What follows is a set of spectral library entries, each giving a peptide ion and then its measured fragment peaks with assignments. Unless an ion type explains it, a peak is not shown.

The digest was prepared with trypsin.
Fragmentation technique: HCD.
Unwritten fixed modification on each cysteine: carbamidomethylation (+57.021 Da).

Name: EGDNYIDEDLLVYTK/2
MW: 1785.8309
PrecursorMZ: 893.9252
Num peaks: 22
169.061 13 b2-H2O
229.118 14 ID internal
230.077 21 DN internal
248.161 41 y2
278.114 16 NY internal
284.087 25 b3-H2O
287.101 18 GDN internal
398.132 30 b4-H2O
399.119 24 b4-NH3
411.226 100 y3
473.189 28 IDED internal
510.291 51 y4
561.194 67 b5-H2O
562.188 28 b5-NH3
579.205 19 b5
623.374 23 y5
736.459 12 y6
851.480 17 y7
980.526 17 y8
1095.562 96 y9
1208.642 66 y10
1371.710 13 y11
Match confidence: 99%

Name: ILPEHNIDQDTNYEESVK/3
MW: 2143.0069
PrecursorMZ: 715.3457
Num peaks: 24
199.181 100 a2
216.099 12 TN internal
227.176 23 b2
244.094 6 DQ internal
246.182 8 y2
252.110 8 HN internal
333.213 12 y3
364.162 16 PEH internal
462.258 10 y4
478.207 15 PEHN internal
591.296 30 y5
754.368 20 y6
837.877 6 y14-NH3++
846.391 28 y14++
868.407 15 y7
950.419 12 y16-H2O++
950.907 8 y16-NH3++
959.432 29 y16++
969.458 17 y8
1084.489 12 y9
1212.529 8 y10
1327.563 20 y11
1440.645 12 y12
1554.706 8 y13
Match confidence: 99%